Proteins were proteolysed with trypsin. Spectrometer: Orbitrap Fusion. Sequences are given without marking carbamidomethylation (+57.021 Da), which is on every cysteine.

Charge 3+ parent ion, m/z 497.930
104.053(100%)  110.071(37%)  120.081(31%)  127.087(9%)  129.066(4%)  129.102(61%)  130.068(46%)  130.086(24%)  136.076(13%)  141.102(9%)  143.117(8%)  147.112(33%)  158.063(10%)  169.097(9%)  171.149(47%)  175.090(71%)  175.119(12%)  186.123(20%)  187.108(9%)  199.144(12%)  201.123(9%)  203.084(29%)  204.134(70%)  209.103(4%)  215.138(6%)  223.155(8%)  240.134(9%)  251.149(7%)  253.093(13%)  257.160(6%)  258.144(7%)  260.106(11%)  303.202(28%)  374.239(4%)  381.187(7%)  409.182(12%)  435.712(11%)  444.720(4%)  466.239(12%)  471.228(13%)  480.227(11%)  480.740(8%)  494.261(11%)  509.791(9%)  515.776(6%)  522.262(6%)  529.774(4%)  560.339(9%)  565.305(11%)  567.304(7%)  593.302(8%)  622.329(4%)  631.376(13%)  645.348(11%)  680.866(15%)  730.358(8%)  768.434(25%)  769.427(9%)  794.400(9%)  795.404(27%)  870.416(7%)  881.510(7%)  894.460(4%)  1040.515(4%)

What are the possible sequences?
- MAGVDHIHAGTVVGK - 99%

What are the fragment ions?
104.053 = imm. M, 110.071 = imm. H, 129.066 = int AG, 129.102 = y1-H2O, 130.086 = y1-NH3, 147.112 = y1, 171.149 = int VV-CO, 175.090 = a2, 186.123 = y2-H2O, 187.108 = y2-NH3, 199.144 = int VV, 201.123 = int TV, 203.084 = b2, 204.134 = y2, 209.103 = int HA, 223.155 = int HI-CO, 240.134 = int GTV-H2O, 251.149 = int HI, 253.093 = int DH, 258.144 = int GTV, 260.106 = b3, 303.202 = y3, 409.182 = int GVDH, 509.791 = y10^2, 560.339 = y6, 567.304 = y11^2, 631.376 = y7, 645.348 = y13^2, 680.866 = y14^2, 768.434 = y8, 881.510 = y9

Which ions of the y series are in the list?
y1, y2, y3, y6, y7, y8, y9, y10, y11, y13 and y14.

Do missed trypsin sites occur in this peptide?
Zero missed sites.

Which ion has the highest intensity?
The m/z 104.053 peak is imm. M, meaning the immonium ion of methionine.

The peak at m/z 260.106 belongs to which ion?
The ion observed at m/z 260.106 is b3. It represents the first 3 residues (MAG), charge 1+.